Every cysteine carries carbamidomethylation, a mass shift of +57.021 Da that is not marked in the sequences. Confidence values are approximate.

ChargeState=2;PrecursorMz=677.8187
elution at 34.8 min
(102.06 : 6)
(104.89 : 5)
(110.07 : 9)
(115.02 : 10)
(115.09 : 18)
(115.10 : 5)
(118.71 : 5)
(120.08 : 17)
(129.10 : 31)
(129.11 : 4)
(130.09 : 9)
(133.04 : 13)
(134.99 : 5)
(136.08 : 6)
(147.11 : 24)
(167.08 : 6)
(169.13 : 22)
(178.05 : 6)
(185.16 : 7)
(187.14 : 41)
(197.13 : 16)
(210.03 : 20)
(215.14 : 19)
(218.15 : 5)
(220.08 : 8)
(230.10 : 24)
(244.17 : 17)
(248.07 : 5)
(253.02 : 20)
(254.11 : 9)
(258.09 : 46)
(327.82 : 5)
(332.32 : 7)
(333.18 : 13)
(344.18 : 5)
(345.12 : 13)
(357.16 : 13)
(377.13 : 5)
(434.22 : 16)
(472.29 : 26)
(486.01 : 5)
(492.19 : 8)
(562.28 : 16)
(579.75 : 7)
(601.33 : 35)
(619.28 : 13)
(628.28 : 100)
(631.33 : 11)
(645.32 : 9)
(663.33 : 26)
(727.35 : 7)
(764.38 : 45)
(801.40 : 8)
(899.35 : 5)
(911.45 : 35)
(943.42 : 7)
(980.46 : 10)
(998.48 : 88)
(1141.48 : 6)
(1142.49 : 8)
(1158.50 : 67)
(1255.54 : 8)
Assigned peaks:
imm E 102.06
imm F 120.08
y1-H2O 129.10
y1-NH3 130.09
imm C(cam) 133.04
y1 147.11
a2 169.13
b2 197.13
internal PC-CO 230.10
internal PC 258.09
y3 333.18
internal PCS 345.12
b3 357.16
y4 434.22
internal PCSF 492.19
y6 562.28
y11++ 579.75
y12-H2O++ 619.28
y12++ 628.28
y7-H2O 645.32
y7 663.33
y8 764.38
y9 911.45
y10-H2O 980.46
y10 998.48
y11-NH3 1141.48
y11-NH3 M+1 1142.49
y11 1158.50
y12 1255.54
Peptide: VPCSFTTGATGEK (99%)
Mods: only the fixed ones; Theoretical neutral mass: 1353.6235 Da; Precursor mass error: -0.5 ppm; Backbone bonds with an ion: 10 of 12

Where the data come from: The sample was digested using trypsin. The instrument was Q Exactive, and the fragmentation method was HCD.